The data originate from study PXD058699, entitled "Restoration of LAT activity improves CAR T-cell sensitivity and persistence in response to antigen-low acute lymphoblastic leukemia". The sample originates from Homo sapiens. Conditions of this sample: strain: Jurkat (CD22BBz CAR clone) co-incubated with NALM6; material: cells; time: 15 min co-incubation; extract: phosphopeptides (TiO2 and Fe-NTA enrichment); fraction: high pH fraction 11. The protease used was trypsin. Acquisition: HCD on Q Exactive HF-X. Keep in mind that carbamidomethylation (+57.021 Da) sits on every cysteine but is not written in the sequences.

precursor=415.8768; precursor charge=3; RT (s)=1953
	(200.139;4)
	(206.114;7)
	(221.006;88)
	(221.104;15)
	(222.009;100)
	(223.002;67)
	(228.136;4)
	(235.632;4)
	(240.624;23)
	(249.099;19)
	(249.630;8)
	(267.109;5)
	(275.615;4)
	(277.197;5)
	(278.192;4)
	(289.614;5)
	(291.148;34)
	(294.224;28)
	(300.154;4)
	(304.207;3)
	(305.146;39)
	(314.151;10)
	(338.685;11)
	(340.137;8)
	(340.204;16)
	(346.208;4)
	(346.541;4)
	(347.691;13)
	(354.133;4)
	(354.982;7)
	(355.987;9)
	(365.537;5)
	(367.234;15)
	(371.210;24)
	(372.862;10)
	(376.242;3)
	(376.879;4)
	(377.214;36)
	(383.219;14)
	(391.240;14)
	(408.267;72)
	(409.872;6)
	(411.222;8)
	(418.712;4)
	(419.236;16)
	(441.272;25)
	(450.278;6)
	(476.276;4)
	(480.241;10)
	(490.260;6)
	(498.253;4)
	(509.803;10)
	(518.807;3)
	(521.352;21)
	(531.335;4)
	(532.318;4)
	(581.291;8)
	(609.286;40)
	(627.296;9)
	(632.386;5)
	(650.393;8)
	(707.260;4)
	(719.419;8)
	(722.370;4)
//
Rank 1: EHR(+6.02)S(+79.97)ELNLR(+6.02) (99%)
Modifications: a heavy SILAC label on R3, phosphorylation on S4 and a heavy SILAC label on R9 | Monoisotopic mass: 1244.6066 Da | Error: +1.6 ppm | Intensity explained: 32% | Bonds covered: 6 of 8 | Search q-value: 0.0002 | Protein's organism: Homo sapiens | Stretches of unproven order: R3-S4, L8-R9
Identified fragments:
b3-H2O++: 206.114
b2-H2O+: 249.099
b4-H3PO4++: 249.630
b2+: 267.109
y2-NH3+: 277.197
b4-H2O++: 289.614
y2+: 294.224
b5-H3PO4++: 314.151
b5-H2O++: 354.133
y8+++: 372.862
precursor-H3PO4+++: 383.219
y3-NH3+: 391.240
y3+: 408.267
precursor-H2O+++: 409.872
b3-H2O+: 411.222
y7-H3PO4++: 441.272
y7++: 490.260
b4-H3PO4+: 498.253
y8-H3PO4++: 509.803
y4+: 521.352
b5-H3PO4+: 627.296
y5-H2O+: 632.386
y5+: 650.393
b5-H2O+: 707.260
y6-H3PO4+: 719.419